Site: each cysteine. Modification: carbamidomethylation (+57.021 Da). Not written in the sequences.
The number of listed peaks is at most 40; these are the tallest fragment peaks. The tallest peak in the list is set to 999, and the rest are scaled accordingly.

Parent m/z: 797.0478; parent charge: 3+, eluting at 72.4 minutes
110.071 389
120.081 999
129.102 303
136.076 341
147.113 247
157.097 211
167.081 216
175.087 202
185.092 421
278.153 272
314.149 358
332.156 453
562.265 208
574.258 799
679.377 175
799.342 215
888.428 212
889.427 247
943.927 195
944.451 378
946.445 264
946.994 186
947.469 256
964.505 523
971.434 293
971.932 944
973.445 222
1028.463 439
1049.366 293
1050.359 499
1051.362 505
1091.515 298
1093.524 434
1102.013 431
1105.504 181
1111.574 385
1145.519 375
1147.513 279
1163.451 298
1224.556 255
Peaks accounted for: [(147.11, "y(1)"), (679.38, "y(6)"), (964.51, "y(9)"), (1111.57, "y(10)"), (1147.51, "b(12)"), (574.26, "b(12)++"), (799.34, "b(16)++"), (1093.52, "b(21)++"), (129.10, "y(1)-H2O"), (947.47, "y(9)-NH3"), (110.07, "H immonium"), (120.08, "F immonium")]
Top candidate: HTIHIGSGGGDDMFGDISFLQGK
Match confidence: 90%
Calculated mass: 2388.1168 Da; Mass error: +2.0 ppm; Share of listed intensity explained: 35%; Bond coverage: 7 of 22; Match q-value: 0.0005; Source protein: Cdc42 effector protein 2 (Cdc42ep2, Q8JZX9); Residues: 39-61; Species: Mus musculus; Measured neutral mass: 2388.122 Da

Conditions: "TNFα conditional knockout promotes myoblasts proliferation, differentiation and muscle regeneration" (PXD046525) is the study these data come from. The specimen is from Mus musculus. The sample: material: primary myoblasts; genotype: floxed control (Tnf flox); time: 2 days differentiation; extract: cytoplasmic protein fraction. Proteins were digested with trypsin. Instrument used: Orbitrap Exploris 480. Fragmentation used: HCD.